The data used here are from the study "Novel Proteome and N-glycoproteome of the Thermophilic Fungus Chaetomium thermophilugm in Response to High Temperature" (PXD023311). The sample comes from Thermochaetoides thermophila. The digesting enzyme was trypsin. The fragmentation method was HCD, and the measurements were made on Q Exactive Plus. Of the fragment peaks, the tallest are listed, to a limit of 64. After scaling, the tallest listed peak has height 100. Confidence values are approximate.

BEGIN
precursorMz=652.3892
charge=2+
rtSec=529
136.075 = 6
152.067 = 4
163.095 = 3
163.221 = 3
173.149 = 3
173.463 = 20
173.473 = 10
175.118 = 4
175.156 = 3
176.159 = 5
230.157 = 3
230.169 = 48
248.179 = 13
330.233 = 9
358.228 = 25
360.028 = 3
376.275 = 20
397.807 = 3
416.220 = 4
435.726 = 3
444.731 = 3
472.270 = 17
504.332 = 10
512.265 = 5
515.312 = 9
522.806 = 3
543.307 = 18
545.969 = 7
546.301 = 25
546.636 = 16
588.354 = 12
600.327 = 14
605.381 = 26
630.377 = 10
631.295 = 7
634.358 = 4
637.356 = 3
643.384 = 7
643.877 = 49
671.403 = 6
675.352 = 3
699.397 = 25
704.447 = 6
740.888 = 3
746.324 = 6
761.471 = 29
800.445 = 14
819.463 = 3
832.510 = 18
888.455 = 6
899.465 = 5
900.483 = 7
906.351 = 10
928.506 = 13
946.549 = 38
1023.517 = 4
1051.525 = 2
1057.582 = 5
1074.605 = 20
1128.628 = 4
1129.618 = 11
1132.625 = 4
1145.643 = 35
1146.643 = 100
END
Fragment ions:
mz,ion
230.169,intact tag
330.233,a1
358.228,b1
376.275,y1
472.270,b2
504.332,y2
515.312,a3
543.307,b3
588.354,y3-NH3
600.327,b4
605.381,y3
643.384,precursor-H2O++
643.877,precursor-NH3++
671.403,a5
699.397,b5
704.447,y4
761.471,y5
800.445,b6
832.510,y6
928.506,b7
946.549,y7
Putative peptide: (+229.16)-QNAGVTQK(+229.16) (confidence 99%)
PTMs: a TMT 6/10/11-plex tag on the N-terminus and a TMT 6/10/11-plex tag on K8 | Monoisotopic mass: 1302.7661 Da | Precursor mass error: -1.8 ppm | Backbone bonds with an ion: 7 of 7 | Organism: Chaetomium thermophilum | Order not fixed by the main ion series: none